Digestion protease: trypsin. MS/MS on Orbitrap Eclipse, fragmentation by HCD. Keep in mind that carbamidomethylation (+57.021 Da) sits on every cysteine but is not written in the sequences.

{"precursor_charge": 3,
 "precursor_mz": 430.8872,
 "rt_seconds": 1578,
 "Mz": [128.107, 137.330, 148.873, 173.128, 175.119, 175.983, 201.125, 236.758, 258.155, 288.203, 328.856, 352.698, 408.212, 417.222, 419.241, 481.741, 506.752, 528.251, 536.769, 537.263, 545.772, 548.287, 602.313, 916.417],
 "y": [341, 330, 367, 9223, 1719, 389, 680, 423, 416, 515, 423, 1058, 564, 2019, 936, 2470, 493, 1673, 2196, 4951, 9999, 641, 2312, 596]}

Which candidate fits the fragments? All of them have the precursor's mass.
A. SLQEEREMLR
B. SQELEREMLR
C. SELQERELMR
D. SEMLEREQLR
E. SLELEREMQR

SLQEEREMLR (A). Matched b and y ions per candidate: 10 for A, 7 for B, 6 for C, 3 for D and 4 for E.

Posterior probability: 0.99
Ions assigned: 173.128 [a2]; 175.119 [y1]; 201.125 [b2]; 288.203 [y2]; 352.698 [y5++]; 408.212 [y6-H2O++]; 417.222 [y6++]; 419.241 [y3]; 481.741 [y7++]; 536.769 [y8-H2O++]; 537.263 [y8-NH3++]; 545.772 [y8++]; 548.287 [y4]; 602.313 [y9++]